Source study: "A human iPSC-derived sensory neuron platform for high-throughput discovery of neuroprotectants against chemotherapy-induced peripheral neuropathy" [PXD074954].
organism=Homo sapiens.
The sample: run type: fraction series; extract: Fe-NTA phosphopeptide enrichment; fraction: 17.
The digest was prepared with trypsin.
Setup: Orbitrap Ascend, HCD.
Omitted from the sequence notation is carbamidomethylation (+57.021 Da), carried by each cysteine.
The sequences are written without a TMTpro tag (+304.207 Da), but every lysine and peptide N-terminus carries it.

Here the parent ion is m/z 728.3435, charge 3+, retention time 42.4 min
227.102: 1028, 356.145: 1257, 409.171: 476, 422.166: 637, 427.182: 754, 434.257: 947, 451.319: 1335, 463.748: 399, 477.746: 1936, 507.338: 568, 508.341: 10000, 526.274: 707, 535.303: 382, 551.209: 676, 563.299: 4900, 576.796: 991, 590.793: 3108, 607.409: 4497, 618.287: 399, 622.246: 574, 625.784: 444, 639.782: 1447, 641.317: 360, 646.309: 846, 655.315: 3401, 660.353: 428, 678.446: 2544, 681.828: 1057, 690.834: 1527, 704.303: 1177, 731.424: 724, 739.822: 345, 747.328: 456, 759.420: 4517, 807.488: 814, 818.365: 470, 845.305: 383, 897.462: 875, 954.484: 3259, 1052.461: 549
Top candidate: EEPVS[Phospho]S[Phospho]GPEEAVGK
Assignment confidence: near certain, 99%
Modifications: phosphorylation on S5 and phosphorylation on S6 | Elemental formula: C75[13C]14H147N17[15N]4O37P2 | Calculated monoisotopic mass: 2182.0093 Da | Cleavages seen: 9 of 13 | From protein: Nucleolar protein 56 (NOP56, O00567) | Residues whose order the peaks leave open: S5-E9
Ion assignments:
y1 451.319
y2 508.341
y3 607.409
y4 678.446
y5 807.488
b1 434.257
b2 563.299
b3 660.353
b4 759.420
b7-H3PO4 1052.461
a2 535.303
a4 731.424
EP internal 227.102
PEE internal 356.145
PEEA internal 427.182